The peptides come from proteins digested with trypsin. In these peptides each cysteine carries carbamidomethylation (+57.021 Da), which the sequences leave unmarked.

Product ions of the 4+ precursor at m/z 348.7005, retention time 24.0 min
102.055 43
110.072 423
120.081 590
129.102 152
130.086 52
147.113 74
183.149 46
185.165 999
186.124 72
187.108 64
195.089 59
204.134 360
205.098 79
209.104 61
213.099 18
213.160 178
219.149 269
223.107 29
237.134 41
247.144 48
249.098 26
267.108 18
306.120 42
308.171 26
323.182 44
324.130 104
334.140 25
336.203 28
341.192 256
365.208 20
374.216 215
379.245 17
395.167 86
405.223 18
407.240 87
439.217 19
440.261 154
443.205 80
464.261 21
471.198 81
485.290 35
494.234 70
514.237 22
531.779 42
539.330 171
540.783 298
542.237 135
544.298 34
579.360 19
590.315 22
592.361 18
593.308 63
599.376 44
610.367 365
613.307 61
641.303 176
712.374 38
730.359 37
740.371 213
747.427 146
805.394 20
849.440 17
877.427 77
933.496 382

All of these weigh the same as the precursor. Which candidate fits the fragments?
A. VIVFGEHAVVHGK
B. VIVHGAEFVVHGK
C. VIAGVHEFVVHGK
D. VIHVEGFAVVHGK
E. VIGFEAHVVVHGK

(A)

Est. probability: 99%
Fragment annotation: 185.165 a2, 120.081 imm. F, 110.072 imm. H, 933.496 y9, 610.367 y6, 204.134 y2, 540.783 y10 2+, 219.149 VF-CO internal, 341.192 y3, 374.216 y7 2+, 213.160 b2, 539.330 y5, 440.261 y4, 129.102 y1-H2O, 747.427 y7, 324.130 GEH internal, 407.240 HAVV internal, 395.167 GEHA internal, 471.198 FGEH internal, 205.098 FG internal, 147.113 y1, 186.124 y2-H2O, 187.108 y2-NH3, 209.104 HA internal, 195.089 HG internal, 130.086 y1-NH3, 247.144 VF internal, 323.182 y3-H2O, 102.055 imm. E, 531.779 y10-H2O 2+, 306.120 GEH-H2O internal, 237.134 VH internal, 336.203 VVH internal, 249.098 EH-H2O internal, 308.171 HAV internal, 334.140 FGE internal, 590.315 y11 2+, 267.108 EH internal